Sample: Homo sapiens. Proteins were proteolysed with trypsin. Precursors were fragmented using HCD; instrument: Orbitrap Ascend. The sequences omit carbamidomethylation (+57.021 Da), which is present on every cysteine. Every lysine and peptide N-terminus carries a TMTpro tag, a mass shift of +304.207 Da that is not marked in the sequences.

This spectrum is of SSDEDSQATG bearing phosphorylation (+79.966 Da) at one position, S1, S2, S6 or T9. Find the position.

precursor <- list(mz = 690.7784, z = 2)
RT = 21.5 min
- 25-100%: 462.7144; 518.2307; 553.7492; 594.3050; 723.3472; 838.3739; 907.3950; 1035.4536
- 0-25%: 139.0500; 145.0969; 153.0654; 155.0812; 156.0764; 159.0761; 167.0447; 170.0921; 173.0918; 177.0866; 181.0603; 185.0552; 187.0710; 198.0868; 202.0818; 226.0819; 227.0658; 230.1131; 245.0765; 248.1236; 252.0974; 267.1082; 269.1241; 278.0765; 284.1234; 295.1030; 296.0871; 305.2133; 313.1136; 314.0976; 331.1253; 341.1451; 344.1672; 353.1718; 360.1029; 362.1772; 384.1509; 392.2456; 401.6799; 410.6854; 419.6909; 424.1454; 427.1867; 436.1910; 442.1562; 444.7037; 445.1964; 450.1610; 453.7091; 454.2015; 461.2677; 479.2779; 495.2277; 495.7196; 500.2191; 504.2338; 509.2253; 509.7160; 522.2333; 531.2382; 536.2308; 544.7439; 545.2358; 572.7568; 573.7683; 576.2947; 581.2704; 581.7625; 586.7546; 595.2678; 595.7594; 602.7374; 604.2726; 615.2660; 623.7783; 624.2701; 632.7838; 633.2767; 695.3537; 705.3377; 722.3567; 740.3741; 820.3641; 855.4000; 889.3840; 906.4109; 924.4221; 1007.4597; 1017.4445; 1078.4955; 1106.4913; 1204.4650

The signal assigned to y2 at 177.0866, y3 at 248.1236 and b8 at 1204.4650 is compatible with S6 and not with T9. S6, not S2, is consistent with b3 at 594.3050, b4 at 723.3472 and b5 at 838.3739. b3 at 594.3050, b4 at 723.3472 and b5 at 838.3739 can be matched with the modification on S6, but not with it on S1. The site is S6, that is, SSDEDS[+79.9663]QATG.

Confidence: very strong
Peak annotations: y2-H2O (159.0761) | y2 (177.0866) | y3-H2O (230.1131) | y3 (248.1236) | cleaved tag (305.2133) | int. DED (360.1029) | b1 (392.2456) | b2-H2O (461.2677) | b2 (479.2779) | b3-H2O (576.2947) | b3 (594.3050) | a4 (695.3537) | b4-H2O (705.3377) | b4 (723.3472) | b5-H2O (820.3641) | b5 (838.3739) | b6-H3PO4 (907.3950) | b7-H3PO4 (1035.4536) | b8-H3PO4 (1106.4913) | b8 (1204.4650)